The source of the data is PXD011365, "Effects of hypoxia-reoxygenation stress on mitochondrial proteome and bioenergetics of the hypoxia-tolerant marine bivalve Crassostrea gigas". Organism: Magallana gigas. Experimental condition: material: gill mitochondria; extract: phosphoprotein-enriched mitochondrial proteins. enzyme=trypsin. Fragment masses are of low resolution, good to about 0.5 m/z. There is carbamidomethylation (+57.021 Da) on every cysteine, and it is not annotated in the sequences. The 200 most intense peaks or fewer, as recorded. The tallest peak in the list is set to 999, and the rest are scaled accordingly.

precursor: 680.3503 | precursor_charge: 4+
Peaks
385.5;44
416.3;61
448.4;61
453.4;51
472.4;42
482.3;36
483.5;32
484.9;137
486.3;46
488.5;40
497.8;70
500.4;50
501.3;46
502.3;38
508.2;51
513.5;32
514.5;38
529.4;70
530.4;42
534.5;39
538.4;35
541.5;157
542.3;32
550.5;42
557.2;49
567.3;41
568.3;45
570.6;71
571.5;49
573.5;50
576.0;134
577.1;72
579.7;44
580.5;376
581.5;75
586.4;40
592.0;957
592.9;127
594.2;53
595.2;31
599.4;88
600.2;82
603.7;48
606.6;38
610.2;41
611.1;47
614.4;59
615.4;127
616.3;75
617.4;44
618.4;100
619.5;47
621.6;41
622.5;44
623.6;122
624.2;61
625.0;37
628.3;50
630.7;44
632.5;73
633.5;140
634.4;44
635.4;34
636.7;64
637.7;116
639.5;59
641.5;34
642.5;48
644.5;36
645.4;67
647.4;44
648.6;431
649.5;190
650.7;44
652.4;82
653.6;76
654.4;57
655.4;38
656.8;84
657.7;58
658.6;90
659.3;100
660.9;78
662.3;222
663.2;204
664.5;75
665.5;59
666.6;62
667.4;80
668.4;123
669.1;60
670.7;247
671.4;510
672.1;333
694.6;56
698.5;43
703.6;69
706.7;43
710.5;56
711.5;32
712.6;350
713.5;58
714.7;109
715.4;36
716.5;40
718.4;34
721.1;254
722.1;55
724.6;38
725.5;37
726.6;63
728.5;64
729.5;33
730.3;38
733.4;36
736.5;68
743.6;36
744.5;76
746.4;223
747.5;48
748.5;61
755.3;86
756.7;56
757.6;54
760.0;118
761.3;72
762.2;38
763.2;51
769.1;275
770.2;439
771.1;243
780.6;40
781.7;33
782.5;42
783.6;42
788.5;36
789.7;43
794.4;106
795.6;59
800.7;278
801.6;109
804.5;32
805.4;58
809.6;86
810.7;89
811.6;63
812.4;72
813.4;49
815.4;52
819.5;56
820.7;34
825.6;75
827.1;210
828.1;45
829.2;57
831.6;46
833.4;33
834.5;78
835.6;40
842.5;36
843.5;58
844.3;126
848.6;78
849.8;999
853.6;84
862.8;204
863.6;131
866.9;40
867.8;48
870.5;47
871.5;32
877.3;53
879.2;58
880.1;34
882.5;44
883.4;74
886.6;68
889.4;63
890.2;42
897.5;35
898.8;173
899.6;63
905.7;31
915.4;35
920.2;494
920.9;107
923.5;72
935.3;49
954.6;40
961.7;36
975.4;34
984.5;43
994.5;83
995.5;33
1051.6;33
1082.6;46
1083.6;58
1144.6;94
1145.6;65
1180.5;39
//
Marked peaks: 812.4 -> y7; 484.9 -> y8(2+) +R; 541.5 -> y9(2+) +I; 592.0 -> y10(2+) +T; 770.2 -> y13(2+) +DQI; 576.0 -> y15(3+) +GE; 898.8 -> y16(2+) +A; 746.4 -> y20(3+); 800.7 -> y21(3+) +Y; 849.8 -> y22(3+) +F; 923.5 -> b8; 994.5 -> b9 +A; 1180.5 -> b11 +GE; 769.1 -> b14(2+) +DQI; 659.3 -> b6-18; 760.0 -> b14-18(2+); 648.6 -> b12(2+) or y11(2+); 712.6 -> y12(2+) or b13(2+); 813.4 -> y7+i; 995.5 -> b9+i
What it could be:
1. ATFYGHFVAGEDQITIRPVVNNNR (confident)
Theoretical neutral mass: 2717.3674 Da | Precursor mass error: +1.7 ppm | Matched intensity: 28% | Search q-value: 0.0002 | Measured neutral mass: 2717.372 Da